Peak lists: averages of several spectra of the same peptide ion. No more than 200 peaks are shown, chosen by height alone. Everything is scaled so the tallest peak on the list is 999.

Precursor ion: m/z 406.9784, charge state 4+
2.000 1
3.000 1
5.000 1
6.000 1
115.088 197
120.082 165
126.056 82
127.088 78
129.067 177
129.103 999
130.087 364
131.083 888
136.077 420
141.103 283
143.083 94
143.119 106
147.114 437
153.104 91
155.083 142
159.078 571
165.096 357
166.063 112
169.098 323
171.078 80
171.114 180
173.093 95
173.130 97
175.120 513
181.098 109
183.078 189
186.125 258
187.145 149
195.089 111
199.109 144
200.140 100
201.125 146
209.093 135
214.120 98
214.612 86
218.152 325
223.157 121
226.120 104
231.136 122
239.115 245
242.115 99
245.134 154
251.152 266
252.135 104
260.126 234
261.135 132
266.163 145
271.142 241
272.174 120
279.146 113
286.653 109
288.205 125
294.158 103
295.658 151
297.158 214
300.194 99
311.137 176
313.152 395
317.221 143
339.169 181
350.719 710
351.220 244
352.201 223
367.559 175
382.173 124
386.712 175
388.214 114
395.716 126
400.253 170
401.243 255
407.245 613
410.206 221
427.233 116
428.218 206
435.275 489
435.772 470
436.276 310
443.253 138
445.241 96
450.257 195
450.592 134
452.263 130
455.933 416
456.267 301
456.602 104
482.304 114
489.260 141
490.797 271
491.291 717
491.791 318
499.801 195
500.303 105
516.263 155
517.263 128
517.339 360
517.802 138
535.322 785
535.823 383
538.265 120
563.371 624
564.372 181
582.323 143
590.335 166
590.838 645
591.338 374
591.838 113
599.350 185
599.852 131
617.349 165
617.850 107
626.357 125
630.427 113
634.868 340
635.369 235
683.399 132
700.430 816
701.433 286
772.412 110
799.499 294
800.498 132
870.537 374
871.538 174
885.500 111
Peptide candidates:
1) SATPAQAQAVHKFIR (99%)
Modified residues: none
Chemical formula: C72H117N23O20
Backbone bonds with an ion: 13 of 14
From protein: Triosephosphate isomerase (tpiA, P0A858)
Position in protein: 177-191
Ions assigned: 175.120 y1, 288.205 y2, 435.275 y3, 563.371 y4, 700.430 y5, 350.719 y5^2, 799.499 y6, 400.253 y6^2, 870.537 y7, 499.801 y8^2, 535.322 y9^2, 599.350 y10^2, 634.868 y11^2, 683.399 y12^2, 455.933 y12^3, 159.078 b2, 260.126 b3, 428.218 b5, 491.291 y8-NH3^2, 590.838 y10-NH3^2, 626.357 y11-NH3^2, 242.115 b3-H2O, 339.169 b4-H2O, 410.206 b5-H2O, 538.265 b6-H2O, 131.083 a2, 141.103 internal PA-CO, 143.119 internal AV-CO, 155.083 internal AT-H2O, 169.098 internal PA, 171.114 internal AV, 173.093 internal AT, 181.098 internal TP-H2O, 199.109 internal TP, 266.163 internal HK, 271.142 internal AQA, 297.158 internal PAQ, 436.276 internal AVHK, 120.082 imm F, 351.220 y5^2 isotope, 456.267 y12^3 isotope, 456.602 y12^3 2nd isotope, 491.791 y8-NH3^2 isotope, 500.303 y8^2 isotope, 535.823 y9^2 isotope, 564.372 y4 isotope, 591.338 y10-NH3^2 isotope, 591.838 y10-NH3^2 2nd isotope, 599.852 y10^2 isotope, 635.369 y11^2 isotope, 701.433 y5 isotope, 800.498 y6 isotope, 871.538 y7 isotope

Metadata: Taxonomy: Escherichia coli. The technique used to fragment the peptides was HCD.